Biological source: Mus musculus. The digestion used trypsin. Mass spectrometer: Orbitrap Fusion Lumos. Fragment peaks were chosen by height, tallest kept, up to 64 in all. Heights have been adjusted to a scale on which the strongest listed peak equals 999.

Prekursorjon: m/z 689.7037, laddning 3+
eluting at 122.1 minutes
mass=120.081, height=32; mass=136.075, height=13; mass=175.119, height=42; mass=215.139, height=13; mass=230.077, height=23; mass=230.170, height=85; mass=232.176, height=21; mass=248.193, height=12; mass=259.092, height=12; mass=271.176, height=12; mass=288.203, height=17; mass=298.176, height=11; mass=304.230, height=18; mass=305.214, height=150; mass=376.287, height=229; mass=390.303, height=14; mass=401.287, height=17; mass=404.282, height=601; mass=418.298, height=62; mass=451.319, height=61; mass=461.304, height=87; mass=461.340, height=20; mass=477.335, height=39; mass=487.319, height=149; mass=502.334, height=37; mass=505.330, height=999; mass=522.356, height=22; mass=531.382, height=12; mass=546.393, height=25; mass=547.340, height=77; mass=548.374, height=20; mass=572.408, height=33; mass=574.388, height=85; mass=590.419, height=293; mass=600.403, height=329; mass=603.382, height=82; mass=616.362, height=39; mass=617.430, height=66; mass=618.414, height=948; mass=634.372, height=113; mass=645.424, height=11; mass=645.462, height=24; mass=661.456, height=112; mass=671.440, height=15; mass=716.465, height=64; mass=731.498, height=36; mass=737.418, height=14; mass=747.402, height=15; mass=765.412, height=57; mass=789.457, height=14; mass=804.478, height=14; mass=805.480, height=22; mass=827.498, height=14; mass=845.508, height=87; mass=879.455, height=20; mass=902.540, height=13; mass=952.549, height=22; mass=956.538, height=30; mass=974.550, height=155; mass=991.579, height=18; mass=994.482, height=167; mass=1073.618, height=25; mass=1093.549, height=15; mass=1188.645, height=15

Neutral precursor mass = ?
A neutral mass of 2066.089 Da follows from (m/z − 1.00728) × 3.

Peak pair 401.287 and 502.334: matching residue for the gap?
The spacing comes out at 101.047. That corresponds to threonine (T), residue mass 101.048.

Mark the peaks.
175.119 = y_1; 271.176 = y_2-NH3; 288.203 = y_2; 305.214 = intact tag; 390.303 = a_1; 401.287 = y_3; 418.298 = b_1; 502.334 = y_4; 547.340 = b_2; 603.382 = y_5; 616.362 = b_3-H2O; 634.372 = b_3; 716.465 = y_6; 737.418 = a_4; 747.402 = b_4-H2O; 765.412 = b_4; 827.498 = y_7-H2O; 845.508 = y_7; 879.455 = b_5; 956.538 = y_8-H2O; 974.550 = y_8; 994.482 = b_6; 1073.618 = y_9; 1093.549 = b_7; 1188.645 = y_10

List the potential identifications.
[TMTpro]-LESMNDVEELTTLLR - very strong, 99%

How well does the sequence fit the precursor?
The m/z calculates to 689.7036, so the error is +0.1 ppm.

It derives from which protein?
Smoothelin (Smtn, Q921U8), residues 86 to 100.

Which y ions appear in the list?
y1, y2, y3, y4, y5, y6, y7, y8, y9 and y10.